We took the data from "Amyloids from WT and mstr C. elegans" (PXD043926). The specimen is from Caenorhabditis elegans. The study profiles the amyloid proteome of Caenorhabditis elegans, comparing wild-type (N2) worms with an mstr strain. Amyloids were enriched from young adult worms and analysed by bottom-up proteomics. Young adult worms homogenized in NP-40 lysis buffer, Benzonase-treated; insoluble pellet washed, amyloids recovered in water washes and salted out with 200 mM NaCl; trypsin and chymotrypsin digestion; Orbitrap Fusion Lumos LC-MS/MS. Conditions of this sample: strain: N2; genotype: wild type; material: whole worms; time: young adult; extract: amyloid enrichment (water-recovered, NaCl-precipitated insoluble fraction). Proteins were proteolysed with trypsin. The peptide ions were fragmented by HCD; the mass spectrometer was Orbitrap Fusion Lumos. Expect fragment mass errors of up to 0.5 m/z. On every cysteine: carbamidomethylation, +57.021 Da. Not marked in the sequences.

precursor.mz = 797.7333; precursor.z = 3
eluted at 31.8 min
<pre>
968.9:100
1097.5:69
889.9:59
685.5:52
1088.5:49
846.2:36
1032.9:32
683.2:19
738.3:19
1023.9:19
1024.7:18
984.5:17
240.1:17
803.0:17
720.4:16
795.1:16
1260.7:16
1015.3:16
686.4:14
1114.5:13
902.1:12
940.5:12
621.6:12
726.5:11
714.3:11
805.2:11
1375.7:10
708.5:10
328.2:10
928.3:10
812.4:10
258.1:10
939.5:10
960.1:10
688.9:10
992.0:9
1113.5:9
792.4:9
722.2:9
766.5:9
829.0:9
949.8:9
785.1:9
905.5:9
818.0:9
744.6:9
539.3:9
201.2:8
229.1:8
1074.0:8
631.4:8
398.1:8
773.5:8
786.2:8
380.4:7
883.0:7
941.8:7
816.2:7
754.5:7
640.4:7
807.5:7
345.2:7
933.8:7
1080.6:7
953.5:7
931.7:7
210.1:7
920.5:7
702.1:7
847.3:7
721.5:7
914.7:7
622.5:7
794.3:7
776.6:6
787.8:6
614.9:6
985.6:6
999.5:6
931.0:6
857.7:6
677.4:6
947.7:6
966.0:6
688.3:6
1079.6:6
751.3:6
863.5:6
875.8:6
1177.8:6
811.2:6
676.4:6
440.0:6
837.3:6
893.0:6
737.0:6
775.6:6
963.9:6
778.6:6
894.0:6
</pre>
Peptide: VVEQGTSSEVDFEWIPRDAVK (0.99)
Modifications: none
Theoretical neutral mass: 2390.1754 Da
Error: +1.1 ppm
Bonds covered: 11 of 20
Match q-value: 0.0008
Protein: Translocon-associated protein subunit alpha (trap-1, Q95XT5)
Location: 215-235
Organism: Caenorhabditis elegans
Residues the ladder does not order: G5-T6, S8-E9, F12-E13, W14-I15, P16-A19, V20-K21
Fragment ions:
mz,ion
968.9,y17++
1097.5,y19++
889.9,y15++
685.5,y6
1088.5,y19-H2O++ or y19-NH3++
846.2,y14++
1032.9,y18++
738.3,y12++
984.5,y8
1260.7,y10
686.4,y6 iso1
1375.7,y11
328.2,b3
1113.5,y9 or b11-H2O
1074.0,b19++
985.6,y8 iso1
688.3,y11++